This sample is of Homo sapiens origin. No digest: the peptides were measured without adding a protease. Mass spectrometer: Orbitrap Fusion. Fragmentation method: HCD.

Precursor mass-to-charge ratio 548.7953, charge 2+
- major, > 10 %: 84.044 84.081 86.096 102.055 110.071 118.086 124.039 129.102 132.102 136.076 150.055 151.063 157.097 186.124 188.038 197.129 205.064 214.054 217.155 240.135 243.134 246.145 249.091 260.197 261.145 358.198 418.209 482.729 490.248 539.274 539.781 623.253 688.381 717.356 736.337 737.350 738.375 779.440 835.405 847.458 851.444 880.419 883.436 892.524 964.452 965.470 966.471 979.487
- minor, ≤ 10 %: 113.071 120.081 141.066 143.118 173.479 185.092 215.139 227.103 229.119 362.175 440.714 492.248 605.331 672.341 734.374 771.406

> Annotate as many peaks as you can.
Imm-L/I (86.096), Imm-Y (136.076), y1 (132.102), b7 (851.444), y7 (892.524), b2 (205.064), y6 (779.440), y2 (246.145), b6 (688.381), b2-CH4SO (141.066), y2-NH3 (229.119)

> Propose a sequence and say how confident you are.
{"GM[Oxidation]LTRLYNI": 0.99}
Looks chimeric with: TM[Oxidation]IEICEKL [z=2] - b2 (249.091), y2 (260.197), b3 (362.175), y4 (492.248), y5 (605.331), y6 (734.374), y7 (847.458), b8 (964.452)